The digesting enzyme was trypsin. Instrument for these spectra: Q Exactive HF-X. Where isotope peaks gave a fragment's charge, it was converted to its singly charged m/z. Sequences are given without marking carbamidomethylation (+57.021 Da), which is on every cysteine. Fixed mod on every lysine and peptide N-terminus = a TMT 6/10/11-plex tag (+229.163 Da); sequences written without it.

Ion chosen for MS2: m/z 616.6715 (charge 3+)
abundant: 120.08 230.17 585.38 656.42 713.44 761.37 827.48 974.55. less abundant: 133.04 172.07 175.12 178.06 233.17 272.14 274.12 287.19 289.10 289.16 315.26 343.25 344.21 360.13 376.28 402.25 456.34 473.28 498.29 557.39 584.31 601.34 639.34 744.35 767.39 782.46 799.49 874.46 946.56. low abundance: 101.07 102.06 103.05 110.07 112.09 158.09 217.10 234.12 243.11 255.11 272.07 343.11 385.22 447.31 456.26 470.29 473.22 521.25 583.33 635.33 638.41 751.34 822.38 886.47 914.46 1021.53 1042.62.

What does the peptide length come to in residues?
It contains 14 residues.

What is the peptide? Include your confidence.
LLEAGNFICQALNR, 99%

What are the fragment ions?
immonium Q	101.07
immonium E	102.06
immonium R-NH3	112.09
immonium F	120.08
immonium C(cam)	133.04
y1-NH3	158.09
internal GN	172.07
y1	175.12
tag ion	230.17
internal AGN	243.11
y2-NH3	272.14
internal CQ	289.10
y2	289.16
a1	315.26
b1	343.25
internal CQA	360.13
y3-NH3	385.22
y3	402.25
y4-NH3	456.26
b2	456.34
internal ICQA	473.22
y4	473.28
a3	557.39
y5-NH3	584.31
b3	585.38
y5	601.34
b4-H2O	638.41
b4	656.42
b5	713.44
y6-NH3	744.35
y6	761.37
a6	799.49
b6	827.48
y7	874.46
a7	946.56
b7	974.55
y8	1021.53

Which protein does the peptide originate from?
Hydroxymethylglutaryl-CoA lyase, mitochondrial (HMGCL, P35914), residues 299 to 312.